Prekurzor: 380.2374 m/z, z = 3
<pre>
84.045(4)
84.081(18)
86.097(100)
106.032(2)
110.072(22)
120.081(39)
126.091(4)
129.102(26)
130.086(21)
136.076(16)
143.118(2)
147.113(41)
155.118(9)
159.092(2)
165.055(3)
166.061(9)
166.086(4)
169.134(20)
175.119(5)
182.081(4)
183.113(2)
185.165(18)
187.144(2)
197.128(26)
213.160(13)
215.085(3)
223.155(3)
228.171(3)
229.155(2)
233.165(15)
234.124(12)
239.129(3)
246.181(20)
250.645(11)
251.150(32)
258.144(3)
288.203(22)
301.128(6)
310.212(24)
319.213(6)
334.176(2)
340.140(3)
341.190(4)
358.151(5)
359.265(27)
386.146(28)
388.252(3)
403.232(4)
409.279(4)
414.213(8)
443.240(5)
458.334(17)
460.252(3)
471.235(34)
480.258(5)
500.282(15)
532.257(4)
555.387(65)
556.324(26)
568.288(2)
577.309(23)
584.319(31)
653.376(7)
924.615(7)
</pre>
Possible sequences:
1. IHYGLPVLVK [high, 99%]
Precursor mass error: -0.6 ppm
Matched intensity: 70%
Observed mass: 1137.690 Da
Marked peaks: 84.081 -> immonium K-NH3 | 86.097 -> immonium L/I | 110.072 -> immonium H | 129.102 -> y1-H2O | 130.086 -> y1-NH3 | 136.076 -> immonium Y | 147.113 -> y1 | 169.134 -> internal PV-CO | 185.165 -> internal VL-CO | 197.128 -> internal PV | 213.160 -> internal VL | 223.155 -> a2 | 228.171 -> y2-H2O | 229.155 -> y2-NH3 | 246.181 -> y2 | 251.150 -> b2 | 301.128 -> internal HY | 310.212 -> internal LPV | 334.176 -> internal YGL | 341.190 -> b6 2+ | 358.151 -> internal HYG | 359.265 -> y3 | 409.279 -> internal PVLV | 414.213 -> b3 | 443.240 -> a4 | 458.334 -> y4 | 471.235 -> b4 | 555.387 -> y5 | 556.324 -> a5 | 584.319 -> b5

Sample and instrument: Material from Nematostella vectensis was analysed. Digestion of the proteins employed trypsin. Acquisition was done on Q Exactive. The peak lists were processed by MaxQuant, which moves fragments of known charge to their 1+ m/z.